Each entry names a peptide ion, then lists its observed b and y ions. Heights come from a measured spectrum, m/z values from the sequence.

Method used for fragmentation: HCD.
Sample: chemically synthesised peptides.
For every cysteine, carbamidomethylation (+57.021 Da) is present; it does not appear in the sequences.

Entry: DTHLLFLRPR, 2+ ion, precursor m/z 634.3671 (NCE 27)
175.119 77 "y1"
272.172 91 "y2"
354.141 153 "b3"
428.273 30 "y3"
457.800 10 "y7++"
467.225 114 "b4"
526.330 119 "y8++"
541.357 43 "y4"
576.854 999 "y9++"
580.309 83 "b5"
688.425 85 "y5"
727.377 36 "b6"
801.509 102 "y6"
840.461 12 "b7"
914.593 53 "y7"
996.562 47 "b8"

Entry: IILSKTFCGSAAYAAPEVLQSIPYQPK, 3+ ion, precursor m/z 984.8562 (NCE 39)
147.113 153 "y1"
227.175 501 "b2"
244.166 599 "y2"
340.259 71 "b3"
372.224 80 "y3"
427.292 48 "b4"
535.287 51 "y4"
554.297 31 "b10++"
555.386 19 "b5"
589.816 35 "b11++"
632.340 999 "y5"
656.434 68 "b6"
745.424 96 "y6"
832.456 119 "y7"
960.515 70 "y8"
1073.599 61 "y9"
1172.667 33 "y10"
1178.624 24 "b11"
1249.661 91 "b12"
1398.763 101 "y12"
1412.724 26 "b13"

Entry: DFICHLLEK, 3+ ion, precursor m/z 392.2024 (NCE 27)
147.113 448 "y1"
263.103 229 "b2"
276.155 79 "y2"
320.195 154 "y5++"
389.239 207 "y3"
400.210 999 "y6++"
456.752 594 "y7++"
502.324 203 "y4"
639.382 474 "y5"
799.413 414 "y6"

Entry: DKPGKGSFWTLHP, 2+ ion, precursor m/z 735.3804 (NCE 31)
116.071 288 "y1"
244.129 144 "b2"
253.130 268 "y2"
526.298 90 "b5"
565.293 220 "y10++"
613.819 999 "y11++"
677.849 729 "b12++"
677.867 729 "y12++"
944.462 103 "y8"
1129.579 104 "y10"
1217.631 356 "b11"
1226.632 202 "y11"

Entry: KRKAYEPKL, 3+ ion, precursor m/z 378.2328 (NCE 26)
132.102 999 "y1"
242.671 63 "b4++"
260.197 226 "y2"
285.203 89 "b2"
324.203 181 "b5++"
357.250 577 "y3"
388.724 662 "b6++"
413.298 77 "b3"
437.251 531 "b7++"
484.335 69 "b4"
486.292 52 "y4"
501.298 440 "b8++"
502.798 350 "y8++"
647.399 109 "b5"
649.356 70 "y5"
776.441 796 "b6"

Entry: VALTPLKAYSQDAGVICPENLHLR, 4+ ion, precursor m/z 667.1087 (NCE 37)
171.113 466 "b2"
175.119 177 "y1"
284.197 143 "b3"
288.203 73 "y2"
385.245 91 "b4"
425.262 122 "y3"
439.746 230 "y7++"
519.761 198 "y8++"
538.346 63 "y4"
652.389 152 "y5"
781.432 113 "y6"
878.484 999 "y7"
1038.515 485 "y8"
1151.599 267 "y9"
1250.667 26 "y10"
1307.689 40 "y11"

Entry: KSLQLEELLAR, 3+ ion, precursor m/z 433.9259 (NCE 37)
175.119 668 "y1"
180.124 17 "y3++"
216.134 67 "b2"
236.666 13 "y4++"
246.156 661 "y2"
329.218 137 "b3"
359.240 999 "y3"
457.277 235 "b4"
472.324 763 "y4"
570.361 217 "b5"
601.367 895 "y5"
699.404 87 "b6"
730.409 256 "y6"
828.446 77 "b7"
843.493 35 "y7"
941.530 13 "b8"